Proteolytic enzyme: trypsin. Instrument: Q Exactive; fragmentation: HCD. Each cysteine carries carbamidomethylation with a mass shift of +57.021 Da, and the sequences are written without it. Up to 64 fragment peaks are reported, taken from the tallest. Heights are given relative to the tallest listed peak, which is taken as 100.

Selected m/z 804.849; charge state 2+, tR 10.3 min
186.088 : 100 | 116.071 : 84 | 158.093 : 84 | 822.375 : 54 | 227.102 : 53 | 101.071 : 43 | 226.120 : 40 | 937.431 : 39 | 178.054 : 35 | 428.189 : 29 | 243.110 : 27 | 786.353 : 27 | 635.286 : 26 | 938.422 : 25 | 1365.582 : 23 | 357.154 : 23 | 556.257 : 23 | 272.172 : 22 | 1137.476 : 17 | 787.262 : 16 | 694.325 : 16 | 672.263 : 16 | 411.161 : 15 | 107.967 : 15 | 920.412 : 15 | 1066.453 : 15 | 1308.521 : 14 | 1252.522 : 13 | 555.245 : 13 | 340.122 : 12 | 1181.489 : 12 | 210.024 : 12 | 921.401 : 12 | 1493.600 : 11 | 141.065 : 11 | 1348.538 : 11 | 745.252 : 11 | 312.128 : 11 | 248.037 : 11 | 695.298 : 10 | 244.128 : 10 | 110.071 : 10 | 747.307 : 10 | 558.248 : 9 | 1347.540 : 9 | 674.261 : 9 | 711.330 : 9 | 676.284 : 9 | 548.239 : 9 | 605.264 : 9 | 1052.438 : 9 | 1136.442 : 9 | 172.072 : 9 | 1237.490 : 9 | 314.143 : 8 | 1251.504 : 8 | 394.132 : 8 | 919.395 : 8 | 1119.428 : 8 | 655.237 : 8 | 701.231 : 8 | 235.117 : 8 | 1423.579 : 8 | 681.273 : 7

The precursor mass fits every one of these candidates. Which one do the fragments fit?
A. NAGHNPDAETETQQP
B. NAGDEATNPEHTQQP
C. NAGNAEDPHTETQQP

Selected: C, NAGNAEDPHTETQQP. Totals of matched b and y ions: 9 for A, 9 for B and 15 for C.

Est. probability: 99%
Marked peaks: 186.09 [b2], 116.07 [y1], 158.09 [a2], 822.38 [y7-18], 227.10 [y2-17], 101.07 [immonium Q], 226.12 [y2-18], 937.43 [y8], 428.19 [b5], 243.11 [b3], 1365.58 [b13], 357.15 [b4], 672.26 [b7], 411.16 [b5-17], 920.41 [y8-17], 1252.52 [y11], 340.12 [b4-17], 1181.49 [y10], 1493.60 [b14], 1348.54 [b13-17], 244.13 [y2], 110.07 [immonium H], 747.31 [b14^2+], 1347.54 [b13-18], 1052.44 [y9], 1136.44 [b11], 172.07 [internal GN], 1237.49 [b12], 314.14 [internal AGNA], 1119.43 [b11-17], 655.24 [b7-17], 235.12 [internal PH], 1423.58 [y13]